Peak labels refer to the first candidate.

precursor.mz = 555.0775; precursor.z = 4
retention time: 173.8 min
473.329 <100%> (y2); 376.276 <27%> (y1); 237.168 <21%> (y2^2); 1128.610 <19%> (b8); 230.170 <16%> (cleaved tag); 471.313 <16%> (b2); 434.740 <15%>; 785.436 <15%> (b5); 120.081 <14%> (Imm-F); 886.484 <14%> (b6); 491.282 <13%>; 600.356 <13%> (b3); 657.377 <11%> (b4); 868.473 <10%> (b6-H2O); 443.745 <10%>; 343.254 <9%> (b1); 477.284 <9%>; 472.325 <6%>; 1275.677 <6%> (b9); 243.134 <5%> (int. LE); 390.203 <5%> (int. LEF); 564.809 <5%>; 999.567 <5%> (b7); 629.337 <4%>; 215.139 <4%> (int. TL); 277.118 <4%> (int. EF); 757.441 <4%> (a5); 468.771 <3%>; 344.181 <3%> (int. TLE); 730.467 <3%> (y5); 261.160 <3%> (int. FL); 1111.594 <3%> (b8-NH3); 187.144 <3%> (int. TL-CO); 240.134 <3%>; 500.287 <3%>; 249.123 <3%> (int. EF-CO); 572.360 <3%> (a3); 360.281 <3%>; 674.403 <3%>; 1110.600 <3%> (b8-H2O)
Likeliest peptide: (+229.16)-LQEGQTLEFLVASVPK(+229.16), 0.99
Modified residues: a TMT 6/10/11-plex tag on the N-terminus and a TMT 6/10/11-plex tag on K16; Formula: C96[13C]8H171N21[15N]2O29; Monoisotopic mass: 2216.2822 Da; Error: -0.6 ppm; Intensity explained: 82%; Cleavages seen: 12 of 15; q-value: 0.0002

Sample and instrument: The specimen is from Homo sapiens. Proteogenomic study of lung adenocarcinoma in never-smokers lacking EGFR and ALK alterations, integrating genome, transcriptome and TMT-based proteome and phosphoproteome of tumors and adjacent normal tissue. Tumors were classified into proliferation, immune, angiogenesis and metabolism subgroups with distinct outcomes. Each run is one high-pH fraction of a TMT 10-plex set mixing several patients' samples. Experimental condition: material: lung tissue; clinical group: never-smoker lung adenocarcinoma without EGFR or ALK alteration; extract: tryptic peptides, high-pH reversed-phase fraction, global proteome; fraction: 10. Cleaved with trypsin. Fragmentation by HCD; spectra measured on Q Exactive.